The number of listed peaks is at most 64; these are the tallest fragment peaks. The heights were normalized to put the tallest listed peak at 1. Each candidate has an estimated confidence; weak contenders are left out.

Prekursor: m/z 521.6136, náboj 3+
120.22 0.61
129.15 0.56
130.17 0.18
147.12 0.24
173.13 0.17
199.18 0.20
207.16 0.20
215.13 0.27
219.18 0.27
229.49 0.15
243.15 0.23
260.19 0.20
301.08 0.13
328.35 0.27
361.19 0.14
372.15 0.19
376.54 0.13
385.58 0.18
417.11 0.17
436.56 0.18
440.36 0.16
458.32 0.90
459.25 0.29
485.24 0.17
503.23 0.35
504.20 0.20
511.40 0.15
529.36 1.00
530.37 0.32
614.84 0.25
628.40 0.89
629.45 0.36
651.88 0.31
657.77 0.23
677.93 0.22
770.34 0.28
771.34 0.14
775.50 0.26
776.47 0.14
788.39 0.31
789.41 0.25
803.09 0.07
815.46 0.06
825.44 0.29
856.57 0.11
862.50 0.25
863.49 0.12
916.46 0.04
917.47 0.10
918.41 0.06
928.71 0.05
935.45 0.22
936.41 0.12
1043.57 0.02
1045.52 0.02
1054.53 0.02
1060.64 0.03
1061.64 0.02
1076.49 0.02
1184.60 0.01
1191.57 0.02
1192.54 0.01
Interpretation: DGAKMPTSFVAPTIK
Match confidence: 0.99
Could also be: none close
Chemical formula: C70H115N17O21S
Bonds covered: 11 of 14
Matched peaks:
529.36: y(5)
458.32: y(4)
628.40: y(6)
120.22: immonium F
129.15: y(1)-H2O
629.45: y(6) 13C
503.23: b(5)
530.37: y(5) 13C
788.39: b(8)
459.25: y(4) 13C
770.34: b(8)-H2O
775.50: y(7)
862.50: y(8)
147.12: y(1)
243.15: y(2)-NH3
935.45: b(9)
260.19: y(2)
372.15: b(4)
173.13: b(2)
485.24: b(5)-H2O
440.36: y(4)-H2O
511.40: y(5)-H2O
361.19: y(3)
771.34: b(8)-H2O 13C
776.47: y(7) 13C
936.41: b(9) 13C
863.49: y(8) 13C
917.47: b(9)-H2O
1060.64: y(10)
1061.64: y(10) 13C
1191.57: y(11)
1184.60: b(12)-H2O
1192.54: y(11) 13C

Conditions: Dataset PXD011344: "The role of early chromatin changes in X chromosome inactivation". Sample source (organism): Mus musculus. Recorded for this sample: strain: TX1072 female embryonic stem cell line or derived clone; material: embryonic stem cell nuclear extract; extract: anti-FLAG immunoprecipitation, on-bead digest. The digest was prepared with trypsin. Instrument: Orbitrap Fusion (fragmentation by HCD). Expect fragment mass errors of up to 0.5 m/z.